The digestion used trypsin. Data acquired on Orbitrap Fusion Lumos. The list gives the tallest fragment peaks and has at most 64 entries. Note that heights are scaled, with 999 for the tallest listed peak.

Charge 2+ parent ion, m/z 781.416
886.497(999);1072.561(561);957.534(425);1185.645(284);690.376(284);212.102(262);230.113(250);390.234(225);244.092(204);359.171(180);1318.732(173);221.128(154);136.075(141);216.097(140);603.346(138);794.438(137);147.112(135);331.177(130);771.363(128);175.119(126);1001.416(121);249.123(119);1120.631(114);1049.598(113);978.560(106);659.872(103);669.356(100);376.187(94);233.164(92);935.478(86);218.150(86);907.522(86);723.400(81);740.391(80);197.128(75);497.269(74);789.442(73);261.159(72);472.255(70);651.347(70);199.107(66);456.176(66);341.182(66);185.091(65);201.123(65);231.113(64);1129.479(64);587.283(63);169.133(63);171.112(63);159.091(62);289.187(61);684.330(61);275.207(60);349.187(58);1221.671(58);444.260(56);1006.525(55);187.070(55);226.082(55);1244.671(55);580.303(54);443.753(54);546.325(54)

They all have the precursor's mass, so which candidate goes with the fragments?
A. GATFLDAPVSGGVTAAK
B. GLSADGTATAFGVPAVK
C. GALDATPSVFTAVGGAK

Answer: A
Matched b and y fragment ions: 14 for A, 2 for B and 3 for C.

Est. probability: 99%
Fragment annotation:
147.112 y(1) +K
218.150 y(2) +A
289.187 y(3) +A
390.234 y(4) +T
546.325 y(6) +GV
603.346 y(7) +G
690.376 y(8) +S
789.442 y(9) +V
886.497 y(10) +P
443.753 y(10)++
957.534 y(11) +A
1072.561 y(12) +D
1185.645 y(13) +L
230.113 b(3) +GAT
201.123 y(2)-NH3
212.102 b(3)-H2O
359.171 b(4)-H2O
472.255 b(5)-H2O
587.283 b(6)-H2O
169.133 int. PV-CO
187.070 int. DA
197.128 int. PV
221.128 int. TF-CO
231.113 int. TF-H2O
233.164 int. FL-CO
249.123 int. TF
261.159 int. FL
341.182 int. PVSG
376.187 int. FLD
497.269 int. PVSGGV